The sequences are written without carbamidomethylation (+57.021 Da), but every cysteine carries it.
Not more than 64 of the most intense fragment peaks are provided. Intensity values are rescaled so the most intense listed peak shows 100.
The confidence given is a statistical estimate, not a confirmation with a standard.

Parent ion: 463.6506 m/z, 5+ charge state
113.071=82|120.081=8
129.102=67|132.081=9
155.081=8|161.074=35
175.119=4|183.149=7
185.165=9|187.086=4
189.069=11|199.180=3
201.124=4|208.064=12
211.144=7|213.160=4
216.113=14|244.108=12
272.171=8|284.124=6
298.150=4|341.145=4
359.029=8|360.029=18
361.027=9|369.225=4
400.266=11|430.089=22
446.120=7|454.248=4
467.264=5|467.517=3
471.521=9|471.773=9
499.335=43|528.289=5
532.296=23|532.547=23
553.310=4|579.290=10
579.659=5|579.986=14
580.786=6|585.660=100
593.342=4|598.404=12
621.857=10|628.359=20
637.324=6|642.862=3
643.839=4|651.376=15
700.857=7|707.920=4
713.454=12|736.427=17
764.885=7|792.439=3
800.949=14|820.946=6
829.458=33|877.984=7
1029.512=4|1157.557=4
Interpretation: GMGWKPGEGIGRTFNQVVKPR
Confidence: near certain
Mods: none
Share of listed intensity explained: 47%
Bond coverage: 13 of 20
Protein match: G-patch domain and KOW motifs-containing protein (GPKOW, Q92917)
Protein positions: 174-194
Protein's organism: Homo sapiens
Residues the ladder does not order: G1-M2, G3-W4, G11-Q16
Peak identities:
175.119  y1
272.171  y2
400.266  y3
499.335  y4
598.404  y5
651.376  y11^2
707.920  y12^2
736.427  y13^2
800.949  y14^2
829.458  y15^2
553.310  y15^3
877.984  y16^2
585.660  y16^3
628.359  y17^3
189.069  b2
642.862  y11-NH3^2
792.439  y14-NH3^2
820.946  y15-NH3^2
161.074  a2
155.081  int. PG
216.113  int. GW-CO
244.108  int. GW
284.124  int. PGE
341.145  int. PGEG
120.081  imm(F)

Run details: The specimen is from Homo sapiens. Digested with trypsin. Dissociation method: HCD.